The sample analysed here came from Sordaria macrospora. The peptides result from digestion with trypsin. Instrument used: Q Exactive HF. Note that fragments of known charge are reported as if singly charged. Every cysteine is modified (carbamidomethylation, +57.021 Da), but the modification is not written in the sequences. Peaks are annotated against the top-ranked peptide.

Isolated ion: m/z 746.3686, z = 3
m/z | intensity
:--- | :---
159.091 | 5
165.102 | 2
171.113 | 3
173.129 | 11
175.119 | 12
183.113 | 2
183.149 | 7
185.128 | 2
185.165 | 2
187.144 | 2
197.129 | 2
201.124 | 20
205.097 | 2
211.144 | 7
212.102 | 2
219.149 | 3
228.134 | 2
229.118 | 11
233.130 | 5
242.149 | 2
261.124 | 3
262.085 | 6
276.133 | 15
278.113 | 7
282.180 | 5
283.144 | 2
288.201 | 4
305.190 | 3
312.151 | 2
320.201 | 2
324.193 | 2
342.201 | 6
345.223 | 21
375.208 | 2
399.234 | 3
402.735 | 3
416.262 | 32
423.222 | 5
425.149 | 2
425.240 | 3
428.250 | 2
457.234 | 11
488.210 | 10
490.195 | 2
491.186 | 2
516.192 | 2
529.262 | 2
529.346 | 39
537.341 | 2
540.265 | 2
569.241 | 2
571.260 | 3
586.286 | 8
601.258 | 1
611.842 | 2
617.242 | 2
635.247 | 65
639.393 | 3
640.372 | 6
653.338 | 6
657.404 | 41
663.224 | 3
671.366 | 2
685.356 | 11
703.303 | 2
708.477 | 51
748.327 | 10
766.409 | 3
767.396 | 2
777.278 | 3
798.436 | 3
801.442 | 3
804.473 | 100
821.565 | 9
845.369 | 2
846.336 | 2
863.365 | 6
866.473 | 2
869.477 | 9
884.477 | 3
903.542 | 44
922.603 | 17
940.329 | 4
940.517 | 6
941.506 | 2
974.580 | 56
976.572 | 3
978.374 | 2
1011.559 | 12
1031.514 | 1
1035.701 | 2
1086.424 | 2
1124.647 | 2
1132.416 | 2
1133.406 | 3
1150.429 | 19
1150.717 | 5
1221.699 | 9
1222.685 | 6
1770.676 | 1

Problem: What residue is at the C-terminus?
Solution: R, arginine.

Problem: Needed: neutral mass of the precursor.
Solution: Result 2236.084 Da; calc: (m/z − 1.00728) × 3.

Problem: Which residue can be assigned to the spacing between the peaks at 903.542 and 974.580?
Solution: Gap: 71.038 | Match: alanine (A) | Residue mass: 71.037

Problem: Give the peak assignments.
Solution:
175.119: y1 +R
288.201: y2 +L
345.223: y3 +G
416.262: y4 +A
529.346: y5 +L
657.404: y6 +Q
804.473: y7 +F
402.735: y7++
903.542: y8 +V
974.580: y9 +A
488.210: b4
635.247: b5 +M[+15.9949]
748.327: b6 +L
863.365: b7 +D
978.374: b8 +D
1150.429: b10 +DG
399.234: y4-NH3
640.372: y6-NH3
617.242: b5-H2O
846.336: b7-NH3
1132.416: b10-H2O
1133.406: b10-NH3
183.113: a2
171.113: GI internal
185.128: IA internal
201.124: LD-CO internal
229.118: LD internal
233.130: M[+15.9949]L-CO internal
242.149: QL internal
261.124: M[+15.9949]L internal
262.085: NM[+15.9949] internal
276.133: FQ internal
278.113: YN internal
425.149: YNM[+15.9949] internal
490.195: NM[+15.9949]LD internal

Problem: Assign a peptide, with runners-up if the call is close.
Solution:
  [-17.0265]-QVYNM[+15.9949]LDDDGIAVFQLAGLR [firm]

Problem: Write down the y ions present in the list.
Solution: y1, y2, y3, y4, y5, y6, y7, y8 and y9.

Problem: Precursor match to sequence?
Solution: The calculated m/z is 746.3684, so the error is +0.2 ppm.

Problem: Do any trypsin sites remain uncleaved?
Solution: None were missed.